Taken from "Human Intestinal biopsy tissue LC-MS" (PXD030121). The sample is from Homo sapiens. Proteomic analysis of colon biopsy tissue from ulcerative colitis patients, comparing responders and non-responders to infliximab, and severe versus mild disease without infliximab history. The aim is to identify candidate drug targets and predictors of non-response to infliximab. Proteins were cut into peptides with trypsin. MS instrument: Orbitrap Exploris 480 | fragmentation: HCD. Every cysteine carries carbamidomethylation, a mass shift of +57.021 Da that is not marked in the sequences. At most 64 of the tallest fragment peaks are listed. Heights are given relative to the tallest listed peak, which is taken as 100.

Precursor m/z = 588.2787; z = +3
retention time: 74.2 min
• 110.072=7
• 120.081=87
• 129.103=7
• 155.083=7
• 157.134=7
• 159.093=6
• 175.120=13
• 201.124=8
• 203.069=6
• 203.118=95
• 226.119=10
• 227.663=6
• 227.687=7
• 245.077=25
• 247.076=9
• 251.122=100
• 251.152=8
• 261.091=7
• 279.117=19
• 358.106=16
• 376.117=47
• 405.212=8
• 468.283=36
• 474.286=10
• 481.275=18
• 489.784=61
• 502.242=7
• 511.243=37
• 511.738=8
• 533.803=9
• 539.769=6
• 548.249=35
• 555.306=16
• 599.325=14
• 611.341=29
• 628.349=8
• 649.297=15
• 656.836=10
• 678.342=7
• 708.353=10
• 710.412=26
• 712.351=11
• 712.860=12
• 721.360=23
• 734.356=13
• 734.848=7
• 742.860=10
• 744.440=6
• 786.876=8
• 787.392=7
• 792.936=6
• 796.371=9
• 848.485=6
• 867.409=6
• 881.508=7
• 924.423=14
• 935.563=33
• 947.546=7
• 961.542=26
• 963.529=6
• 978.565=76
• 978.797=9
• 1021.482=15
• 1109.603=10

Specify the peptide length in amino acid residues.
The peptide has 13 residues.

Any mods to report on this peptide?
Yes, carbamylation on K8.

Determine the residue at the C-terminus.
R, that is, arginine.

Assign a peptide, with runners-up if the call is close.
FMEDMMPK[Carbamyl]VHWLR
Assignment confidence: high

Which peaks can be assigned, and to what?
imm H (110.072); imm F (120.081); imm W (159.093); y1 (175.120); internal-ED (245.077); internal-DM (247.076); a2 (251.122); internal-ME (261.091); b2 (279.117); internal-MED-18 (358.106); internal-MED (376.117); y3 (474.286); y7-17^2 (481.275); y7^2 (489.784); y8^2 (555.306); y4 (611.341); y10^2 (678.342); y5 (710.412); y11-17^2 (734.356); y11^2 (742.860); y6 (881.508); y7-17 (961.542); y7 (978.565); y8 (1109.603)

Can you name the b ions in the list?
b2.

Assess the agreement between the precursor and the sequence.
The error is -0.6 ppm, given a calculated m/z of 588.2791.

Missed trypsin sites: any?
There are none.